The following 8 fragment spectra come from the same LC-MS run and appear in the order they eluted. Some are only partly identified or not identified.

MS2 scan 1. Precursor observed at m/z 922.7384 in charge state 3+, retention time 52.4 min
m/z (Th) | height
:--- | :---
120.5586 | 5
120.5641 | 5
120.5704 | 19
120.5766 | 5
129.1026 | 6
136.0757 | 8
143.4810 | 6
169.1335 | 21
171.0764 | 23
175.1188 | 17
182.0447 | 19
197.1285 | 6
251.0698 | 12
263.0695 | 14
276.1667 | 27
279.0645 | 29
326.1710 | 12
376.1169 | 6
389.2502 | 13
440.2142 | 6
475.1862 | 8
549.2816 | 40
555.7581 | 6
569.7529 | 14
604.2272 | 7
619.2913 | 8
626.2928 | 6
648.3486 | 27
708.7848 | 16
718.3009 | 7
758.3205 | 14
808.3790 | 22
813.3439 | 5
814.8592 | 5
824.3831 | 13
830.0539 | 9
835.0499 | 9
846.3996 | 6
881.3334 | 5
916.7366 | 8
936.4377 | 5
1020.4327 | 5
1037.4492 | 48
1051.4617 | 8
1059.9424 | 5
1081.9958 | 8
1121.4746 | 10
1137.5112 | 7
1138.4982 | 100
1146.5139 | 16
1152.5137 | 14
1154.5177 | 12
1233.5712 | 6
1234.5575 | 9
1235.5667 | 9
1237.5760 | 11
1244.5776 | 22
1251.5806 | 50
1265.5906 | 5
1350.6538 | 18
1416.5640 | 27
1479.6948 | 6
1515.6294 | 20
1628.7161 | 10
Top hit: DM(+31.99)PVENYDKYEVLTDNC(+57.02)VC(+57.02)ITR
Est. probability: 85%
Formula: C115H180N30O43S3; Mass error: -1.8 ppm; Intensity explained: 78%; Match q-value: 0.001; Organism: Caenorhabditis elegans; Stretches of unproven order: D1-M2, N6-Y7, D8-Y10, D15-N16
Peak labels:
1138.4982 y9
1251.5806 y10
1037.4492 y8
549.2816 y4
279.0645 b2
648.3486 y5
276.1667 y2
1416.5640 b11
1244.5776 y20(2+)
808.3790 y6
169.1335 int. PV-CO
1515.6294 b12
1350.6538 y11
175.1188 y1
1146.5139 y18(2+)
708.7848 b11(2+)
758.3205 b12(2+)
569.7529 y9(2+)
389.2502 y3
251.0698 a2
326.1710 int. PVE
1121.4746 y9-NH3
1628.7161 b13
1235.5667 y20-H2O(2+)
830.0539 y20(3+)
1234.5575 y10-NH3
916.7366 prec-H2O(3+)
1081.9958 y17(2+)
136.0757 immonium Y
475.1862 b4
604.2272 b5
1137.5112 y18-H2O(2+)
718.3009 int. PVENYD
197.1285 int. PV
376.1169 b3
1479.6948 y12
626.2928 y10(2+)
440.2142 int. PVEN
1233.5712 y10-H2O
1020.4327 y8-NH3
881.3334 b7
1059.9424 b17(2+)
814.8592 b13(2+)

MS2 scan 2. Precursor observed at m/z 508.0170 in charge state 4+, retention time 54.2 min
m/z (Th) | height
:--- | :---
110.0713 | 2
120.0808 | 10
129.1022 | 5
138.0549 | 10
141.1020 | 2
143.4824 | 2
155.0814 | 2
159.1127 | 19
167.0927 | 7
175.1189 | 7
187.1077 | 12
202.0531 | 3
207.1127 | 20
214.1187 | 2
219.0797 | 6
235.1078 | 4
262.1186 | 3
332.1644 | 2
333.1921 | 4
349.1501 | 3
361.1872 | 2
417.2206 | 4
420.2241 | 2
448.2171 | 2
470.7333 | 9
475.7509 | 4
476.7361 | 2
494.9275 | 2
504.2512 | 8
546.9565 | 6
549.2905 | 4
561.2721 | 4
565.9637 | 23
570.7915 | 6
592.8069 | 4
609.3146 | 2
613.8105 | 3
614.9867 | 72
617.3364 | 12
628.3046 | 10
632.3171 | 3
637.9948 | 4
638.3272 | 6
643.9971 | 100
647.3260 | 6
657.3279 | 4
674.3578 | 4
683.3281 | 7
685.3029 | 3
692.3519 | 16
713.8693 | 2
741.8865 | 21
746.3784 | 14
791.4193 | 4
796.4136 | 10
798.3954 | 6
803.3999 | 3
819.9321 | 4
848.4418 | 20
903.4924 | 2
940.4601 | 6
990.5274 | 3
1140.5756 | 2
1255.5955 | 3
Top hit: VSFGGVVKDSLH(+57.02)ELSGGQR
Est. probability: 60%
Could also be: VSFGGVVKDSLHE(+57.02)LSGGQR (10%)
Localization is not certain.
Peak labels, assuming the first:
643.9971 y18(3+)
614.9867 y17(3+)
565.9637 y16(3+)
741.8865 y13(2+)
207.1127 int. SF-CO
848.4418 y16(2+)
159.1127 a2
692.3519 y12(2+)
746.3784 y7
187.1077 b2
617.3364 y6
120.0808 immonium F
628.3046 y11(2+)
470.7333 y8(2+)
504.2512 y5
175.1189 y1
546.9565 y15(3+)
940.4601 y8
570.7915 y10(2+)
235.1078 int. SF
417.2206 y4
819.9321 y15(2+)
791.4193 y14(2+)
262.1186 int. FGG
1255.5955 y11
349.1501 int. SFGG
110.0713 immonium H
420.2241 a5
214.1187 int. GGV
1140.5756 y10
448.2171 b5
361.1872 int. FGGV
494.9275 y13(3+)

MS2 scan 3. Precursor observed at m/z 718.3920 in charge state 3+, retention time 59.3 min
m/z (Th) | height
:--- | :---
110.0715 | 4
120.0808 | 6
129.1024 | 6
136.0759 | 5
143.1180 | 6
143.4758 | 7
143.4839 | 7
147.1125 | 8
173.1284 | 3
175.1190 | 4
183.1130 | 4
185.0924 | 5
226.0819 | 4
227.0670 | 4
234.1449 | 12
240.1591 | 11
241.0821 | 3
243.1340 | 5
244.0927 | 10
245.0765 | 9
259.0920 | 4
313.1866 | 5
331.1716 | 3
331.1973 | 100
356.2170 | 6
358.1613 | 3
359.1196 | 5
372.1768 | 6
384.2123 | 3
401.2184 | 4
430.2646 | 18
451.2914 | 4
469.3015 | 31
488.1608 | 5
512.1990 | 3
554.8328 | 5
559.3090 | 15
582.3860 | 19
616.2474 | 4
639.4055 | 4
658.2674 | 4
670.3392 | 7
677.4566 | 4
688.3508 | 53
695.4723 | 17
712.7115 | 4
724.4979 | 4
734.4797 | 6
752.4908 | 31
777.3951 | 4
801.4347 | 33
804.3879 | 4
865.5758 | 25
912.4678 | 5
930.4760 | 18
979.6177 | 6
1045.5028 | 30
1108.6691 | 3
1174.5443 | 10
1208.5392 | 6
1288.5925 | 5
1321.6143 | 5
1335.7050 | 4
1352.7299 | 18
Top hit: KIAK(+27.99)ILGLNEDEIEEVPSK
Est. probability: 85%
Formula: C95H161N23O33; Mass error: -4.0 ppm; Intensity explained: 79%; Organism: Caenorhabditis elegans; Stretches of unproven order: K1-I5
Peak labels:
331.1973 y3
688.3508 y6
801.4347 y7
752.4908 b7
1045.5028 y9
865.5758 b8
582.3860 b5
1352.7299 b12
930.4760 y8
430.2646 y4
695.4723 b6
559.3090 y5
234.1449 y2
244.0927 int. NE
1174.5443 y10
245.0765 int. ED
147.1125 y1
670.3392 y6-H2O
734.4797 b7-H2O
129.1024 y1-H2O
372.1768 int. EIE
979.6177 b9
243.1340 int. EI
912.4678 y8-H2O
359.1196 int. NED
313.1866 y3-H2O
1288.5925 y11
185.0924 int. PS
554.8328 b10(2+)
488.1608 int. NEDE
259.0920 int. EE
712.7115 prec-NH3(3+)
226.0819 int. NE-H2O
1335.7050 b12-NH3
227.0670 int. ED-H2O
401.2184 y7(2+)
777.3951 y14-H2O(2+)
358.1613 int. DEI
1108.6691 b10
241.0821 int. EE-H2O

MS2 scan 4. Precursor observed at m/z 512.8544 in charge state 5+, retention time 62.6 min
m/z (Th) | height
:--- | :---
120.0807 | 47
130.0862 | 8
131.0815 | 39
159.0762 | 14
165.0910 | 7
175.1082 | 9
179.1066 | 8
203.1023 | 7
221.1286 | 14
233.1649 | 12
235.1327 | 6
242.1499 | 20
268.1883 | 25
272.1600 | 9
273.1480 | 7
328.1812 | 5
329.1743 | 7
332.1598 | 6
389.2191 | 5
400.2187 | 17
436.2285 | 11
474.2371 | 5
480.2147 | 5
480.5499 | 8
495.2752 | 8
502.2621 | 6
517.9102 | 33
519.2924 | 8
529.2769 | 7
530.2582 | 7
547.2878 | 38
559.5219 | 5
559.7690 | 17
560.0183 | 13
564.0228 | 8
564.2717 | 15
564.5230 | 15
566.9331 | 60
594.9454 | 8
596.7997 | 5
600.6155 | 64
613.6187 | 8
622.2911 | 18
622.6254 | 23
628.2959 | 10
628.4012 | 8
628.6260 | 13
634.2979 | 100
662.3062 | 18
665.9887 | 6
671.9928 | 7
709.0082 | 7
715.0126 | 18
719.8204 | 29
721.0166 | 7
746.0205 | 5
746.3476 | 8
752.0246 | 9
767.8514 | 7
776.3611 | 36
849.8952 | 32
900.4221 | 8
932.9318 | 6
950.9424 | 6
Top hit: SAIQFLTTFLDNNRHGH(+57.02)DFNR
Est. probability: 30%
Could also be: SAIQFLTTFLDNNRH(+57.02)GHDFNR (30%); SAIQFLTTFLDNNRHGHD(+57.02)FNR (10%)
Localization is not certain.
Peak labels, assuming the first:
634.2979 y15(3+)
600.6155 y14(3+)
566.9331 y13(3+)
120.0807 immonium F
131.0815 a2
547.2878 b5
776.3611 y12(2+)
517.9102 y12(3+)
849.8952 y13(2+)
719.8204 y11(2+)
242.1499 int. IQ
662.3062 y10(2+)
400.2187 b4
159.0762 b2
436.2285 y3
272.1600 b3
175.1082 int. TT-CO
519.2924 a5
900.4221 y14(2+)
480.5499 y11(3+) isotope
529.2769 b5-H2O
767.8514 y12-NH3(2+)
721.0166 y17(3+)
709.0082 b18(3+)
671.9928 y16(3+)
530.2582 b5-NH3
203.1023 int. TT
950.9424 y15(2+)
480.2147 y11(3+)
389.2191 int. IQF

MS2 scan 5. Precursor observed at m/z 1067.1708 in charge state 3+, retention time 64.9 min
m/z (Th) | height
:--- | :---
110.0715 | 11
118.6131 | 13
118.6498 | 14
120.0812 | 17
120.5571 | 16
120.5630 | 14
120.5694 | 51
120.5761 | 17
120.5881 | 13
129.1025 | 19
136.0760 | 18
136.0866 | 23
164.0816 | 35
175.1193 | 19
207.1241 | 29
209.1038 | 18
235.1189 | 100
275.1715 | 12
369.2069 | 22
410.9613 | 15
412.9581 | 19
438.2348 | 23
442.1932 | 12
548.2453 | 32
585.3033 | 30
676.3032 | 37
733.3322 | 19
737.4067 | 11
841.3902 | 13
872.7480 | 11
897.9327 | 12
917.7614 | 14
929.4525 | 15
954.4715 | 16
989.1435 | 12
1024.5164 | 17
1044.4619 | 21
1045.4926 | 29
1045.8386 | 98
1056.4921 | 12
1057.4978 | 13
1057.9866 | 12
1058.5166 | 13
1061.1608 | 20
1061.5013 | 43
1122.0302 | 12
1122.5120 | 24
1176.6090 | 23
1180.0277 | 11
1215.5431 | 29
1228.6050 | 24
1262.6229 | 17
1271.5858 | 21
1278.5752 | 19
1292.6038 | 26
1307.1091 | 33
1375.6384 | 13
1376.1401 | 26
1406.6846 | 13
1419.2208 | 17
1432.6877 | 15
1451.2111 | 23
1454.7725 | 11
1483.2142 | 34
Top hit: M(+15.99)STLHALADMFSSSYLSQSLC(+57.02)DTFASRR selected as M+1
Est. probability: 90%
Formula: C135H212N38O46S3; Intensity explained: 21%; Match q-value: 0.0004; Organism: Caenorhabditis elegans; Stretches of unproven order: M1-L4, L7-M10, F11-D22, T23-R27
Peak labels:
1061.5013 prec-NH3(3+) isotope
1307.1091 y23(2+)
1045.4926 prec-CH4SO(3+)
1376.1401 y24(2+) isotope
369.2069 y6(2+)
1271.5858 y22(2+)
1061.1608 prec-NH3(3+)
175.1193 y1
136.0760 immonium Y
120.0812 immonium F
1375.6384 y24(2+)
1056.4921 y18(2+)
737.4067 y6
110.0715 immonium H

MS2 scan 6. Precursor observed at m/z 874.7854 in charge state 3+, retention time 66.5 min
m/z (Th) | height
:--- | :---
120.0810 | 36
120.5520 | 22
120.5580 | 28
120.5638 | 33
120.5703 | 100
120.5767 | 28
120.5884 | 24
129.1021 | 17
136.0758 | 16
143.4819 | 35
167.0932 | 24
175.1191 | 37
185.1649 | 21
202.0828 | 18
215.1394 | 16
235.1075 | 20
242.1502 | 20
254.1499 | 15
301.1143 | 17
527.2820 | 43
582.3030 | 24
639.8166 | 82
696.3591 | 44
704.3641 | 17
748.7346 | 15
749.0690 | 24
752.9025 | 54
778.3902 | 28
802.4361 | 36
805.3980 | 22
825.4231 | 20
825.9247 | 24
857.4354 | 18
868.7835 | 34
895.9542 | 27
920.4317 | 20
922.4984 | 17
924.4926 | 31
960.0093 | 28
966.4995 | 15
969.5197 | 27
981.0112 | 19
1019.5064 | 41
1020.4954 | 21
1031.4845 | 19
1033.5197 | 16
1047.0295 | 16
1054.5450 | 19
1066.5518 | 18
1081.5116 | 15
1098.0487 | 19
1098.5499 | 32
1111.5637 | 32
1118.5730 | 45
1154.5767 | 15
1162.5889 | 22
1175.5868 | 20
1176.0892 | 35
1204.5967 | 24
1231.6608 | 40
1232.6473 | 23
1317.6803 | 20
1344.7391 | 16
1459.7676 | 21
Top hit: REFYFLIH(+57.02)DILVVDSLEEATR
Est. probability: 40%
Peak labels:
639.8166 b9(2+)
752.9025 b11(2+)
1118.5730 y10
696.3591 b10(2+)
1019.5064 y9
1231.6608 y11
175.1191 y1
120.0810 immonium F
802.4361 b12(2+)
868.7835 prec-H2O(3+)
969.5197 b7
582.3030 b8(2+)
805.3980 y7
1459.7676 y13
920.4317 y8
136.0758 immonium Y
1344.7391 y12

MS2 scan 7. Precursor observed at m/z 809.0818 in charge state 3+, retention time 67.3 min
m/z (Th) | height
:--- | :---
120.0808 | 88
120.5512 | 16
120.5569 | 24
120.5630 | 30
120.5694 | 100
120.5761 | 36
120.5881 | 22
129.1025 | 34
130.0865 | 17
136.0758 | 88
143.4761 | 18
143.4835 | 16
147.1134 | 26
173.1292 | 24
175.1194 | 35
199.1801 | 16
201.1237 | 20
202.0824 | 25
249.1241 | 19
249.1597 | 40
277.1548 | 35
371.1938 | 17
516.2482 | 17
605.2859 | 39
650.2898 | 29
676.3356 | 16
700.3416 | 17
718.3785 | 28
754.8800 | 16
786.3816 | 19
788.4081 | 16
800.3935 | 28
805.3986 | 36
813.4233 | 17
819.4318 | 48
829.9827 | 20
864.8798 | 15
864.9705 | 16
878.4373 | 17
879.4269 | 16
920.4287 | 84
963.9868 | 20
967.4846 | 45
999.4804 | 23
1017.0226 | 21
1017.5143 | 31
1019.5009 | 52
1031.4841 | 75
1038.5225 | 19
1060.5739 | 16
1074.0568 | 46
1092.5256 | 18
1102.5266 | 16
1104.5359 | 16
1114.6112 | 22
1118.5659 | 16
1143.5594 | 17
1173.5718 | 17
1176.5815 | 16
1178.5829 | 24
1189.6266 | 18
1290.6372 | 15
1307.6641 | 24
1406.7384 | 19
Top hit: EFYFLIH(+15.99)DILVVDSLEEATR
Est. probability: 35%
Peak labels:
120.0808 immonium F
136.0758 immonium Y
920.4287 y8
1019.5009 y9
605.2859 y5
805.3986 y7
175.1194 y1
718.3785 y6
1307.6641 b10
249.1241 a2
1406.7384 b11
813.4233 b6
700.3416 b5
1118.5659 y10
1176.5815 b9-H2O

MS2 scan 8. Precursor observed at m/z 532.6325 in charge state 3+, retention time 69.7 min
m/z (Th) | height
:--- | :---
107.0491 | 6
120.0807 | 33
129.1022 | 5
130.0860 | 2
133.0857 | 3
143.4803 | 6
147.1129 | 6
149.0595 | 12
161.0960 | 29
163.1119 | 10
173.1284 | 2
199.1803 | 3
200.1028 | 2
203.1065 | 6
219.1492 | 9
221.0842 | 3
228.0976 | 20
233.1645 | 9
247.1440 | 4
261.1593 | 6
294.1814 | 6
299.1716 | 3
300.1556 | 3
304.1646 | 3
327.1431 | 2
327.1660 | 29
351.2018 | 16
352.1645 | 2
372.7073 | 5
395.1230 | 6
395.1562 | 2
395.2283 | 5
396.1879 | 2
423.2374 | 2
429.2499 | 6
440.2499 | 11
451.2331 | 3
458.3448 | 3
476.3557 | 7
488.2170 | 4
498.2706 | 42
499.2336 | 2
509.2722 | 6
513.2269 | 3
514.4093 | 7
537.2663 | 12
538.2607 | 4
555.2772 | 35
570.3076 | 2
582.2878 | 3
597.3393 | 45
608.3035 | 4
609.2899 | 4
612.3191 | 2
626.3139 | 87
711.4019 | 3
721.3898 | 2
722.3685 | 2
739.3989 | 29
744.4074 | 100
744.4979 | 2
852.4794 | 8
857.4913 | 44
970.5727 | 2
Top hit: (+26.02)-SNVIDALLFVFGFK
Est. probability: 85%
Mass error: -0.2 ppm; Intensity explained: 81%; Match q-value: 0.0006; Organism: Caenorhabditis elegans; Stretches of unproven order: S1-N2
Peak labels:
744.4074 y6
626.3139 b6
597.3393 y5
857.4913 y7
498.2706 y4
555.2772 b5
120.0807 immonium F
327.1660 b3
739.3989 b7
228.0976 b2
351.2018 y3
537.2663 b5-H2O
440.2499 b4
219.1492 int. FV-CO
233.1645 int. LF-CO
852.4794 b8
261.1593 int. LF
294.1814 y2
429.2499 y7(2+)
147.1129 y1
129.1022 y1-H2O
372.7073 y6(2+)
247.1440 int. FV
609.2899 b6-NH3
608.3035 b6-H2O
711.4019 a7
299.1716 y5(2+)
304.1646 int. VFG
300.1556 int. IDA
451.2331 int. FVFG
970.5727 y8
200.1028 a2
721.3898 b7-H2O
722.3685 b7-NH3
570.3076 y10-NH3(2+)
130.0860 y1-NH3
352.1645 int. FGF

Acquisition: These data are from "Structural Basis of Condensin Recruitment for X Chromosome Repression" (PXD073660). Species of origin: Caenorhabditis elegans. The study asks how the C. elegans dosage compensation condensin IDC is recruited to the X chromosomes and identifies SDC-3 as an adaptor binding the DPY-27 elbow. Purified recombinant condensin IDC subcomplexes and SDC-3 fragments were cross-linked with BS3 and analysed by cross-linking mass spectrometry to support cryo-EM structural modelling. Sample details: treatment: BS3 cross-linking; dose: 0.5 mM BS3; extract: in-gel trypsin digest of cross-linked bands. Peptides were produced with trypsin as the protease. These spectra were measured on Orbitrap Ascend.